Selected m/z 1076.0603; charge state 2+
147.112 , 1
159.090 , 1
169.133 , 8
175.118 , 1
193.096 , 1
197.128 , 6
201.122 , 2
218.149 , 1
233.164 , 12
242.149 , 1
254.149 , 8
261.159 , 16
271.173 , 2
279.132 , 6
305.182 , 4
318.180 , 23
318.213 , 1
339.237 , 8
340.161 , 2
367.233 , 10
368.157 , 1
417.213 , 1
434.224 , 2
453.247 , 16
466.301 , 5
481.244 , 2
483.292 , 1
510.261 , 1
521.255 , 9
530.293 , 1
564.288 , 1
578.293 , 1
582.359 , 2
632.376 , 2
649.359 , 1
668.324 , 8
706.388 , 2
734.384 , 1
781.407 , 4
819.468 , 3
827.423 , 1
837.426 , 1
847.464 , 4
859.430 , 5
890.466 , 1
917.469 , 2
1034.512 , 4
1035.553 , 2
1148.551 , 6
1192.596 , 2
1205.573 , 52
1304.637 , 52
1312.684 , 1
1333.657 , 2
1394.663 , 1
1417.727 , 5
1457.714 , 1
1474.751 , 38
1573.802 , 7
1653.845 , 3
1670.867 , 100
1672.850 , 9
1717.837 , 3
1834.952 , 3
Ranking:
- IFGYPVGIVGNN(-17.03)GVLFSESAK (50%)
- IFGYPVGIVGN(-17.03)NGVLFSESAK (20%)
The fragments leave the site open.
Matched peaks (top candidate):
147.112,y1
169.133,int. PV-CO
197.128,int. PV
201.122,y2-NH3
218.149,y2
233.164,a2
254.149,int. PVG
261.159,b2
305.182,y3
318.180,b3
367.233,int. PVGI
368.157,int. FGY
417.213,int. GYPV
434.224,y4
453.247,a4
466.301,int. PVGIV
481.244,b4
521.255,y5
578.293,b5
668.324,y6
706.388,a7
734.384,b7
781.407,y7
819.468,a8
827.423,y17-NH3²⁺
847.464,b8
917.469,y18²⁺
1034.512,y10
1148.551,y11
1205.573,y12
1304.637,y13
1417.727,y14
1457.714,y15-NH3
1474.751,y15
1573.802,y16
1653.845,y17-NH3
1670.867,y17

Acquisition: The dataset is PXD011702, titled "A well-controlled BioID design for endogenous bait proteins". The sample derives from Homo sapiens. The sample: strain: HCT116; material: cells; treatment: doxorubicin and biotin; dose: doxorubicin 1 µM; biotin 50 µM; time: 24 h; medium: McCoy's 5A with dialyzed FBS; extract: streptavidin enrichment of biotinylated proteins. The protease used was trypsin. Spectra from Q Exactive. Processing: isotope clusters collapsed and converted to charge 1; other peaks left as measured.